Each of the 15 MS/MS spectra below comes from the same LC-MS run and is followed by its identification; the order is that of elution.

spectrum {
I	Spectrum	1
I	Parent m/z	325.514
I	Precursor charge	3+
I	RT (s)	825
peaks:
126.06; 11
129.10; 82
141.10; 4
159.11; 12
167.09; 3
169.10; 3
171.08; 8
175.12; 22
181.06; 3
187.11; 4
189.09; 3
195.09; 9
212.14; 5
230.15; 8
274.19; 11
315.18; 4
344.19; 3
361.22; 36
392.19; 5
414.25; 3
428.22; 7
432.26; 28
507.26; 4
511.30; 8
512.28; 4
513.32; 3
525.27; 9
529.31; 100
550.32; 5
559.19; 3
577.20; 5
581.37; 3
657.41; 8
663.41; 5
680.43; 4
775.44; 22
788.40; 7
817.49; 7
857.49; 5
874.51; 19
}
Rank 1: ESTKPASVR
Estimated confidence: high
Annotated peaks:
| m/z | ion |
|---|---|
| 141.10 | int PA-CO |
| 159.11 | int SV-CO |
| 169.10 | int PA |
| 175.12 | y1 |
| 187.11 | int SV |
| 189.09 | a2 |
| 212.14 | int TK-H2O |
| 230.15 | int TK |
| 274.19 | y2 |
| 344.19 | y3-NH3 |
| 361.22 | y3 |
| 414.25 | y4-H2O |
| 428.22 | b4-H2O |
| 432.26 | y4 |
| 511.30 | y5-H2O |
| 512.28 | y5-NH3 |
| 525.27 | b5-H2O |
| 529.31 | y5 |
| 657.41 | y6 |

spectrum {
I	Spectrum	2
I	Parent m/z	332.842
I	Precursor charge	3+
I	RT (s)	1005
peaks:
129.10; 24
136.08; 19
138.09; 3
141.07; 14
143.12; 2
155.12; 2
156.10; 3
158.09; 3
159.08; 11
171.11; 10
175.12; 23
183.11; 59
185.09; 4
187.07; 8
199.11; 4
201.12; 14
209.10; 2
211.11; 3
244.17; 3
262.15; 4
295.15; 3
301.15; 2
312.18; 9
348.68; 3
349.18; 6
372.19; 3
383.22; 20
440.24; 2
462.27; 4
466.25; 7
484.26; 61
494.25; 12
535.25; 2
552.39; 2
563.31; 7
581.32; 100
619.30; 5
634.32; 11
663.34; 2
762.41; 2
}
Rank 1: YAKGDISSR
Estimated confidence: high
Annotated peaks:
| m/z | ion |
|---|---|
| 136.08 | imm. Y |
| 158.09 | y1-NH3 |
| 175.12 | y1 |
| 262.15 | y2 |
| 349.18 | y3 |
| 462.27 | y4 |
| 535.25 | b5 |
| 634.32 | y6 |
| 762.41 | y7 |

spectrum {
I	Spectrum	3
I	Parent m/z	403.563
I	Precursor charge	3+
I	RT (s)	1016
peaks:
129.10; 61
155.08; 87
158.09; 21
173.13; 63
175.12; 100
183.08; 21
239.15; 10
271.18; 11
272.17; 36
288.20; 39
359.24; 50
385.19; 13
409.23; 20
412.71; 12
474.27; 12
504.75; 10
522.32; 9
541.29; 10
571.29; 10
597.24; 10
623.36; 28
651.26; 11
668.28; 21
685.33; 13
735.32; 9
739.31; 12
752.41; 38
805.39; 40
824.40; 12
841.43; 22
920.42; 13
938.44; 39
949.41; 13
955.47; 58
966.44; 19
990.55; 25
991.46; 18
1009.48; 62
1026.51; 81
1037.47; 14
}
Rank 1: TVQKETIHPR
Estimated confidence: high
Annotated peaks:
| m/z | ion |
|---|---|
| 158.09 | y1-NH3 |
| 173.13 | a2 |
| 175.12 | y1 |
| 272.17 | y2 |
| 409.23 | y3 |
| 522.32 | y4 |
| 623.36 | y5 |
| 752.41 | y6 |
| 990.55 | y8-H2O |

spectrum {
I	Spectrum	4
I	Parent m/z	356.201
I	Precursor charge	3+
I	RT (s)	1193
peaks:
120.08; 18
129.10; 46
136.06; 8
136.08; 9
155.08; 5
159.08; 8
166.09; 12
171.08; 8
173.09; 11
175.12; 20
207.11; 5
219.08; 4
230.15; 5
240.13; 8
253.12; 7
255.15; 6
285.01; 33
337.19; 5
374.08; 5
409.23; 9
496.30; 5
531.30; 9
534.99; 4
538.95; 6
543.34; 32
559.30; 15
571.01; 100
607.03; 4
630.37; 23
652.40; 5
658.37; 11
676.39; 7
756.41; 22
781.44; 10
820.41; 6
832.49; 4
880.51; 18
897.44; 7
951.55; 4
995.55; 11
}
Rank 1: AYRPAVHPR
Estimated confidence: high
Annotated peaks:
| m/z | ion |
|---|---|
| 136.08 | imm. Y |
| 175.12 | y1 |
| 207.11 | a2 |
| 255.15 | y2-NH3 |
| 409.23 | y3 |
| 531.30 | a5 |
| 559.30 | b5 |
| 630.37 | a6 |
| 658.37 | b6 |
| 676.39 | y6 |
| 832.49 | y7 |
| 995.55 | y8 |

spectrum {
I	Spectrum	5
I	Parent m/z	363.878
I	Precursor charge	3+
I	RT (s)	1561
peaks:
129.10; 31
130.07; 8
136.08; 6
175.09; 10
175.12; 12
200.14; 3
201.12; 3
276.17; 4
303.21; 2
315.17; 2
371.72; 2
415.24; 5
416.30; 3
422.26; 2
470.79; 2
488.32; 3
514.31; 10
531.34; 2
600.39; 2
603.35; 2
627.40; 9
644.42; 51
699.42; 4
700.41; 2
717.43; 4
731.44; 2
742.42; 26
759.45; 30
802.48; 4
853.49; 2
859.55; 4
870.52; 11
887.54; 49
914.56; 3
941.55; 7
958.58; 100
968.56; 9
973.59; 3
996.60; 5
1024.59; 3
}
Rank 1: MAKDLVRTR
Estimated confidence: high
Annotated peaks:
| m/z | ion |
|---|---|
| 175.09 | a2 |
| 175.12 | y1 |
| 200.14 | int AK |
| 276.17 | y2 |
| 315.17 | int AKD |
| 371.72 | y6-NH3²⁺ |
| 415.24 | y3-NH3 |
| 470.79 | y8-H2O²⁺ |
| 514.31 | y4-NH3 |
| 531.34 | y4 |
| 627.40 | y5-NH3 |
| 644.42 | y5 |
| 742.42 | y6-NH3 |
| 759.45 | y6 |
| 870.52 | y7-NH3 |
| 887.54 | y7 |
| 941.55 | y8-NH3 |
| 958.58 | y8 |

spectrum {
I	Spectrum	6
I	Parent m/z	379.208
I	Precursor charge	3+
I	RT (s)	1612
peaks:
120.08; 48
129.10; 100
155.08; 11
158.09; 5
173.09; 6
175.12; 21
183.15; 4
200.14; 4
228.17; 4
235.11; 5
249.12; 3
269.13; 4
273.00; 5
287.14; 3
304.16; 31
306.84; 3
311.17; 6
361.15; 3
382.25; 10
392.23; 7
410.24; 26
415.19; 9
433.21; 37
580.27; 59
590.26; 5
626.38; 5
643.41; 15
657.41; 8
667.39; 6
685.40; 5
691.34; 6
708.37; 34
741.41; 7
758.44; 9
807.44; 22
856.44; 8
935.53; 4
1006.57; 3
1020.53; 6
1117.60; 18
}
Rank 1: EAKVKFEER
Estimated confidence: high
Annotated peaks:
| m/z | ion |
|---|---|
| 120.08 | imm. F |
| 158.09 | y1-NH3 |
| 173.09 | a2 |
| 175.12 | y1 |
| 200.14 | int AK |
| 228.17 | int KV |
| 287.14 | y2-NH3 |
| 304.16 | y2 |
| 311.17 | b3-H2O |
| 410.24 | b4-H2O |
| 415.19 | y3-H2O |
| 433.21 | y3 |
| 580.27 | y4 |
| 685.40 | b6-H2O |
| 691.34 | y5-NH3 |
| 708.37 | y5 |
| 807.44 | y6 |
| 935.53 | y7 |
| 1006.57 | y8 |

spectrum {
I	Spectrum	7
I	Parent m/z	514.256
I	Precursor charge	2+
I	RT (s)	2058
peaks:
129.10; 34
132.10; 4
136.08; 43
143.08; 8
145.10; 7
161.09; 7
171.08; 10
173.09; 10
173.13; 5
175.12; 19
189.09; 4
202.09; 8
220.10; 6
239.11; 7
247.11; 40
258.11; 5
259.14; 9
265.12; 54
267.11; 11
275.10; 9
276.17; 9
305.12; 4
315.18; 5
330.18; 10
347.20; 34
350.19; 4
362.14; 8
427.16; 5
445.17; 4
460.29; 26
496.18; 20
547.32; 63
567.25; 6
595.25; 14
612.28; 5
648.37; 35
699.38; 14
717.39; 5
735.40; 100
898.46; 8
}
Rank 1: EYSTSIATR
Estimated confidence: high
Annotated peaks:
| m/z | ion |
|---|---|
| 136.08 | imm. Y |
| 145.10 | int AT-CO |
| 161.09 | int ST-CO |
| 171.08 | int ST-H2O |
| 173.09 | int AT |
| 175.12 | y1 |
| 189.09 | int ST |
| 259.14 | y2-NH3 |
| 265.12 | a2 |
| 275.10 | b2-H2O |
| 276.17 | y2 |
| 330.18 | y3-NH3 |
| 347.20 | y3 |
| 362.14 | b3-H2O |
| 460.29 | y4 |
| 547.32 | y5 |
| 648.37 | y6 |
| 717.39 | y7-H2O |
| 735.40 | y7 |
| 898.46 | y8 |

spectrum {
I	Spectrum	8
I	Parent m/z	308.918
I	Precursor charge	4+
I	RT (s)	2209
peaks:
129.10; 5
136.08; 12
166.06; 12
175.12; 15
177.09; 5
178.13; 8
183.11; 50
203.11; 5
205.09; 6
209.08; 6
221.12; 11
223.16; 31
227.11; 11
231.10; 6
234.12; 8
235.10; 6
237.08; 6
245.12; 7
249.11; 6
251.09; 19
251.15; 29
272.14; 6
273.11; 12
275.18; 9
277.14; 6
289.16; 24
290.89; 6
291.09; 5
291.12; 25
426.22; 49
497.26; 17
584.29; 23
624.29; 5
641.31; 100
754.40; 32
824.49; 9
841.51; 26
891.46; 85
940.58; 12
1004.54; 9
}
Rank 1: EVLHIGSAHNR
Estimated confidence: high
Annotated peaks:
| m/z | ion |
|---|---|
| 175.12 | y1 |
| 223.16 | int LH-CO |
| 251.15 | int LH |
| 272.14 | y2-NH3 |
| 289.16 | y2 |
| 426.22 | y3 |
| 497.26 | y4 |
| 584.29 | y5 |
| 624.29 | y6-NH3 |
| 641.31 | y6 |
| 754.40 | y7 |
| 891.46 | y8 |
| 1004.54 | y9 |

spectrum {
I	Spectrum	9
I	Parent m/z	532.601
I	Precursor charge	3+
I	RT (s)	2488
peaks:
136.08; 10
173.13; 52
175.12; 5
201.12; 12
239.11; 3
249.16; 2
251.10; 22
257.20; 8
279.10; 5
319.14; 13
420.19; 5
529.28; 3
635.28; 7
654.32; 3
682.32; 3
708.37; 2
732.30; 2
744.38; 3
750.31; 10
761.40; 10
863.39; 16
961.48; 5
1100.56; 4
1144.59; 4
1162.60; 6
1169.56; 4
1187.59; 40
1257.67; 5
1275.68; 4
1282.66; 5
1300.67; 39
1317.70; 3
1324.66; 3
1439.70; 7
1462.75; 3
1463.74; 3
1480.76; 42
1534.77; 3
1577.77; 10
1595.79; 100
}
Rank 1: DYISRAESQSRQR
Estimated confidence: fairly high
Annotated peaks:
| m/z | ion |
|---|---|
| 136.08 | imm. Y |
| 173.13 | int IS-CO |
| 175.12 | y1 |
| 201.12 | int IS |
| 251.10 | a2 |
| 279.10 | b2 |
| 529.28 | y4-NH3 |
| 744.38 | y6-NH3 |
| 761.40 | y6 |
| 961.48 | y8 |
| 1100.56 | y9-NH3 |
| 1187.59 | y10-NH3 |
| 1300.67 | y11-NH3 |
| 1317.70 | y11 |
| 1462.75 | y12-H2O |
| 1463.74 | y12-NH3 |
| 1480.76 | y12 |
| 1595.79 | p |

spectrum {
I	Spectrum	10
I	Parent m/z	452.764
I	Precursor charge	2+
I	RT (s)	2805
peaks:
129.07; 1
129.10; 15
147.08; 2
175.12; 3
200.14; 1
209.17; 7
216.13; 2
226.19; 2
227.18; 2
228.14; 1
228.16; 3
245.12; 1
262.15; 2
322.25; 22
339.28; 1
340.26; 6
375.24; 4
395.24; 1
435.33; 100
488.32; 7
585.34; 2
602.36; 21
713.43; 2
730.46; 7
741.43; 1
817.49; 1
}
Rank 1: SSKNIISR
Estimated confidence: high
Annotated peaks:
| m/z | ion |
|---|---|
| 147.08 | a2 |
| 175.12 | y1 |
| 245.12 | y2-NH3 |
| 262.15 | y2 |
| 375.24 | y3 |
| 488.32 | y4 |
| 585.34 | y5-NH3 |
| 602.36 | y5 |
| 713.43 | y6-NH3 |
| 730.46 | y6 |
| 817.49 | y7 |

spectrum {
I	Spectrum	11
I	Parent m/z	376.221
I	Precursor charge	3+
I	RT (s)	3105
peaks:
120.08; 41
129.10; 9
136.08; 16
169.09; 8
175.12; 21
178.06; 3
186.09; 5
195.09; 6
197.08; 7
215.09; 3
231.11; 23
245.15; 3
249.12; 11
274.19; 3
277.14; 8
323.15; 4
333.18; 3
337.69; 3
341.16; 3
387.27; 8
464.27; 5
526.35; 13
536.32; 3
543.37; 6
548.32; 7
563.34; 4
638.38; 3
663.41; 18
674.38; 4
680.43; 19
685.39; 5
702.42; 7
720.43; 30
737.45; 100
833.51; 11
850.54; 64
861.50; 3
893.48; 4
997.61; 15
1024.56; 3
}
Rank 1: EFLGHRIVR
Estimated confidence: high
Annotated peaks:
| m/z | ion |
|---|---|
| 120.08 | imm. F |
| 175.12 | y1 |
| 195.09 | int GH |
| 249.12 | a2 |
| 274.19 | y2 |
| 387.27 | y3 |
| 464.27 | int LGHR |
| 526.35 | y4-NH3 |
| 543.37 | y4 |
| 663.41 | y5-NH3 |
| 680.43 | y5 |
| 720.43 | y6-NH3 |
| 737.45 | y6 |
| 833.51 | y7-NH3 |
| 850.54 | y7 |
| 997.61 | y8 |

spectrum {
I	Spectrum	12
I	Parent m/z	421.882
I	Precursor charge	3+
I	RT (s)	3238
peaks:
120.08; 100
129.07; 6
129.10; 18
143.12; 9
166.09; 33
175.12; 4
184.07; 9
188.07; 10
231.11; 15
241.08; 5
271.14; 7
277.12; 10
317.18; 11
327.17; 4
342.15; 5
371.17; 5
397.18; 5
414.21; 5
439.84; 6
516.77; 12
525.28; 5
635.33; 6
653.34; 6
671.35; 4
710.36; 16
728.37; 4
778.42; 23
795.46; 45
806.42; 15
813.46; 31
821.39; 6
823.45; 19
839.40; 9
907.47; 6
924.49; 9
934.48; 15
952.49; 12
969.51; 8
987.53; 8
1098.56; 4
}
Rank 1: EERKQGLEQF
Estimated confidence: fairly high
Annotated peaks:
| m/z | ion |
|---|---|
| 120.08 | imm. F |
| 166.09 | y1 |
| 241.08 | b2-H2O |
| 277.12 | y2-NH3 |
| 327.17 | b5-H2O²⁺ |
| 397.18 | b3-H2O |
| 525.28 | b4-H2O |
| 653.34 | b5-H2O |
| 671.35 | b5 |
| 710.36 | b6-H2O |
| 728.37 | b6 |
| 823.45 | b7-H2O |
| 952.49 | b8-H2O |
| 987.53 | y8-H2O |
| 1098.56 | b9 |

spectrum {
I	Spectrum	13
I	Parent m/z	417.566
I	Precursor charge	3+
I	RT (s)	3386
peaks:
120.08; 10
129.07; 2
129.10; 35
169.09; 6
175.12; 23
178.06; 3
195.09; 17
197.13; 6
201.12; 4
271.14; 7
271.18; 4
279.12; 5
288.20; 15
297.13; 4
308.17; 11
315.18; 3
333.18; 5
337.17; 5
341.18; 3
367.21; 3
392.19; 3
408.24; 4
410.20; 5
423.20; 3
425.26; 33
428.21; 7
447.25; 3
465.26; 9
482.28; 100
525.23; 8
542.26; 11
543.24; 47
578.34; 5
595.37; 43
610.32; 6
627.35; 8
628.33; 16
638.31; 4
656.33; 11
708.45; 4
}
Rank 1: (pyro)-QTKSDILGHLR
Estimated confidence: high
Annotated peaks:
| m/z | ion |
|---|---|
| 175.12 | y1 |
| 195.09 | int GH |
| 271.18 | y2-NH3 |
| 288.20 | y2 |
| 308.17 | int LGH |
| 341.18 | b3 |
| 408.24 | y3-NH3 |
| 410.20 | b4-H2O |
| 425.26 | y3 |
| 428.21 | b4 |
| 447.25 | y8-NH3²⁺ |
| 465.26 | y4-NH3 |
| 482.28 | y4 |
| 525.23 | b5-H2O |
| 543.24 | b5 |
| 578.34 | y5-NH3 |
| 595.37 | y5 |
| 628.33 | a6 |
| 638.31 | b6-H2O |
| 656.33 | b6 |
| 708.45 | y6 |

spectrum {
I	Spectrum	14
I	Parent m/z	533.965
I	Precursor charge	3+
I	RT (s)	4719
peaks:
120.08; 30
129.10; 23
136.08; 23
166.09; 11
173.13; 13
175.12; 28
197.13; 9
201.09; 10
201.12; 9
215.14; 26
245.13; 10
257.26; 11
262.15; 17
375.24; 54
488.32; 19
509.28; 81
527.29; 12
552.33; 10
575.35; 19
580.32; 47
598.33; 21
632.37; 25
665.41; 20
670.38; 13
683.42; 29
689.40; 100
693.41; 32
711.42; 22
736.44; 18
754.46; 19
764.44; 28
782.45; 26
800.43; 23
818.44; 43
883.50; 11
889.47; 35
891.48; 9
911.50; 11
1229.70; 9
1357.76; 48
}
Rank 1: ELQRALAEGGSILSR
Estimated confidence: high
Annotated peaks:
| m/z | ion |
|---|---|
| 173.13 | int SI-CO |
| 175.12 | y1 |
| 201.09 | int AE |
| 201.12 | int SI |
| 215.14 | a2 |
| 245.13 | y2-NH3 |
| 262.15 | y2 |
| 375.24 | y3 |
| 488.32 | y4 |
| 509.28 | b4-H2O |
| 527.29 | b4 |
| 575.35 | y5 |
| 580.32 | b5-H2O |
| 598.33 | b5 |
| 632.37 | y6 |
| 670.38 | y13-H2O²⁺ |
| 683.42 | a6 |
| 689.40 | y7 |
| 693.41 | b6-H2O |
| 711.42 | b6 |
| 754.46 | a7 |
| 764.44 | b7-H2O |
| 782.45 | b7 |
| 800.43 | y8-H2O |
| 818.44 | y8 |
| 883.50 | a8 |
| 889.47 | y9 |
| 911.50 | b8 |
| 1229.70 | y12 |
| 1357.76 | y13 |

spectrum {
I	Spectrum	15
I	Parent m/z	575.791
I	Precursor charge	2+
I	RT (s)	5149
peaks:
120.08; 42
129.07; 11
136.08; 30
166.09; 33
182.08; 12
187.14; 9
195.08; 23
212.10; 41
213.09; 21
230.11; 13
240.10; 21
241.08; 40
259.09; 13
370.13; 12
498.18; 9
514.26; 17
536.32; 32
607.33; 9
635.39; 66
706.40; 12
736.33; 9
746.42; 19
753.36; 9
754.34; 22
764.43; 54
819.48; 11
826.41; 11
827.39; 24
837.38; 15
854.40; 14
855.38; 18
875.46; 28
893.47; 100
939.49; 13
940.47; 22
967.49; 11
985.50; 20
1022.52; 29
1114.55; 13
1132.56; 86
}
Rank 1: QEEEVRTLF
Estimated confidence: high
Annotated peaks:
| m/z | ion |
|---|---|
| 120.08 | imm. F |
| 166.09 | y1 |
| 230.11 | a2 |
| 240.10 | b2-H2O |
| 241.08 | b2-NH3 |
| 259.09 | int EE |
| 370.13 | b3-NH3 |
| 498.18 | b4-H2O |
| 514.26 | int EEVR |
| 536.32 | y4 |
| 635.39 | y5 |
| 746.42 | y6-H2O |
| 753.36 | b6-H2O |
| 754.34 | b6-NH3 |
| 764.43 | y6 |
| 854.40 | b7-H2O |
| 855.38 | b7-NH3 |
| 875.46 | y7-H2O |
| 893.47 | y7 |
| 967.49 | b8-H2O |
| 985.50 | b8 |
| 1022.52 | y8 |

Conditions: This sample is of Homo sapiens origin. Experimental condition: material: lung tumor tissue; clinical group: non-small cell lung carcinoma; extract: MHC class I immunoprecipitation (W6/32), eluted peptides. Protease digestion: not performed. Measured on orbitrap.